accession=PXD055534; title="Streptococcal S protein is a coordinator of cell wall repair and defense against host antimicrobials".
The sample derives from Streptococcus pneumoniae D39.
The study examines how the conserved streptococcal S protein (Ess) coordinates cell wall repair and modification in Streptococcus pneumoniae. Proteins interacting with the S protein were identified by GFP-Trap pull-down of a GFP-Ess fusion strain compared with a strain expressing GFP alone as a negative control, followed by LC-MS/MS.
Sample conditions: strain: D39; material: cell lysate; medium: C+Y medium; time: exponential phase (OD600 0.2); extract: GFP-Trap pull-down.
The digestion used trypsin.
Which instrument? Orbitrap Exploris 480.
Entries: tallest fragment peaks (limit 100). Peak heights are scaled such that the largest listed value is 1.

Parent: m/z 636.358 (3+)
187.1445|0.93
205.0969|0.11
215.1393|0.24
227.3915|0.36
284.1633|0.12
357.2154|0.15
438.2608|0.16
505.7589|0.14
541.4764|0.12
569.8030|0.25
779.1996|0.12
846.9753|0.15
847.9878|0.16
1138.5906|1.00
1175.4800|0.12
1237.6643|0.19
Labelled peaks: 1138.5906 y9, 187.1445 a2, 569.8030 y9++, 215.1393 b2, 1237.6643 y10, 357.2154 internal SLGV, 846.9753 y15++, 284.1633 b3-H2O
Plausible peptides:
1. TLSLGVVVPDKFYELAR: weak, 60%
Precursor neutral mass: 1906.052 Da